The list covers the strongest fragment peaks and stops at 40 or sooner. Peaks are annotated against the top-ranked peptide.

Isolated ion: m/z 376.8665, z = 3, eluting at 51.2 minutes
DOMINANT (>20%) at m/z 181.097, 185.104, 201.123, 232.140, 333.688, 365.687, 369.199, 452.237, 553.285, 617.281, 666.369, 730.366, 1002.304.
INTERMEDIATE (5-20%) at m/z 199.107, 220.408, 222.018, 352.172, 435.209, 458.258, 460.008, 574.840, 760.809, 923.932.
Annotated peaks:
mz,ion
181.097,b2-H2O
185.104,y3²⁺
199.107,b2
232.140,y2
333.688,y6-CH4SO²⁺
352.172,y3-NH3
365.687,y6²⁺
369.199,y3
452.237,y4-CH4SO
553.285,y5-CH4SO
617.281,y5
666.369,y6-CH4SO
730.366,y6
Peptide call: TPTVLTM[Oxidation]HGR
Probability: 99%
Alternatives: -
Mods: oxidation on M7; Theoretical neutral mass: 1127.5757 Da; Bonds covered: 5 of 9; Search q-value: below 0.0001; Source protein: Glycosyl transferase, group 1 family protein (CT0839, Q8KE51); Residues: 112-121; Stretches of unproven order: T1-P2, T3-V4, T6-M7, G9-R10

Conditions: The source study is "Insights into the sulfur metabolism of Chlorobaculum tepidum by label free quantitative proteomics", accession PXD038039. Taxonomy: Chlorobaculum tepidum TLS. Experimental condition: material: whole cell lysate; time: 40 hours post incubation. Digestion: trypsin. MS2 fragmentation method: HCD.